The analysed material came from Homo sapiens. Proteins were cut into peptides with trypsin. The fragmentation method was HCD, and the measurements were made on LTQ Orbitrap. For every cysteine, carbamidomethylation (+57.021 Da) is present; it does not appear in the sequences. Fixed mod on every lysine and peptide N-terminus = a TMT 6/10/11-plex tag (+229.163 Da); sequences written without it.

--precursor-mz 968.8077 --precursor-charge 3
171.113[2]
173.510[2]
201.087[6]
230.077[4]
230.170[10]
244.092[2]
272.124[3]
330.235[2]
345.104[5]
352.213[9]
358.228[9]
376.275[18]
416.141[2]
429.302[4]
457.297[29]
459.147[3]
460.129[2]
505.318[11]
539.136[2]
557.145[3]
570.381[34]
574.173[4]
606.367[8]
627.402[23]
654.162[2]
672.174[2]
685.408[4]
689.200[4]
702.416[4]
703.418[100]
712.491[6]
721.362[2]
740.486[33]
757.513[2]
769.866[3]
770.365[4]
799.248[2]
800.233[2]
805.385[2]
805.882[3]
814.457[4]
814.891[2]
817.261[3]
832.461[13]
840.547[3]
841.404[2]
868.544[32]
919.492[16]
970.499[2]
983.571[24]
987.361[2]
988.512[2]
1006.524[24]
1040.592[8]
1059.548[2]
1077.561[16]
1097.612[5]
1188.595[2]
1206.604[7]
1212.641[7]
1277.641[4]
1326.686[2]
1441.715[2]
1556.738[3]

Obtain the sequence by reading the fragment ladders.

A neutral mass of 2903.401 Da follows from the precursor at m/z 968.8077 with charge 3+.

Reading from the C-terminal end, the y series starts at water plus a proton (19.018):
y1 376.275: +357.257 = K(+229.16)
y2 505.318: +129.043 = E
y3 606.367: +101.049 = T
y4 703.418: +97.051 = P
y5 832.461: +129.043 = E
y6 919.492: +87.031 = S
y7 1006.524: +87.032 = S
y8 1077.561: +71.037 = A
y9 1206.604: +129.043 = E
y10 1277.641: +71.037 = A
The last y ion falls 1626.77 short of MH+, which corresponds to a gap of unknown composition

b series (read from the N-terminus; start 1.007, a proton):
b(n) 358.228: +357.221 = a gap, perhaps Q, or A + G, after taking off the terminal +229.16
b(n) 457.297: +99.069 = V
b(n) 570.381: +113.084 = L/I
b(n) 627.402: +57.021 = G
b(n) 740.486: +113.084 = L/I
b(n) 868.544: +128.058 = Q
b(n) 983.571: +115.027 = D
b(n) 1040.592: +57.021 = G
b(n) 1097.612: +57.020 = G
b(n) 1212.641: +115.029 = D
b(n) 1326.686: +114.045 = N
b(n) 1441.715: +115.029 = D
b(n) 1556.738: +115.023 = D

Given the precursor mass, the b ion at 1556.738 and the y ion at 1277.641 break bonds that are 71.04 apart: A

These singly charged ions give only part of the sequence: [357.221]VLGLQDGGDNDDAAEASSEPTEK. Leu and Ile weigh the same, so both are written L.

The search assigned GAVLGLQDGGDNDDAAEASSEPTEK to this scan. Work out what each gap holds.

357.221: [+229.1629]-GA, 357.222 by calculation
Whole peptide: calculated 2903.404 Da, measured 2903.401.

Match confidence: 0.99
Fragment ions: y1 = 376.28, y2 = 505.32, y3 = 606.37, y4 = 703.42, y4++ = 352.21, y5 = 832.46, y6 = 919.49, y7 = 1006.52, y8 = 1077.56, y9 = 1206.60, y10 = 1277.64, b2 = 358.23, b3 = 457.30, b4 = 570.38, b5 = 627.40, b6 = 740.49, b7 = 868.54, b8 = 983.57, b9 = 1040.59, b10 = 1097.61, b11 = 1212.64, b12 = 1326.69, b13 = 1441.72, b14 = 1556.74, y4-H2O = 685.41, y5-H2O = 814.46, y7-H2O = 988.51, y8-H2O = 1059.55, y9-H2O = 1188.60, a2 = 330.24, a3 = 429.30, a6 = 712.49, a7 = 840.55, internal-AV = 171.11, internal-AE = 201.09, internal-DN = 230.08, internal-QD = 244.09, internal-AAE = 272.12, internal-DND = 345.10, internal-NDDA = 416.14, internal-DNDD = 460.13, intact tag = 230.17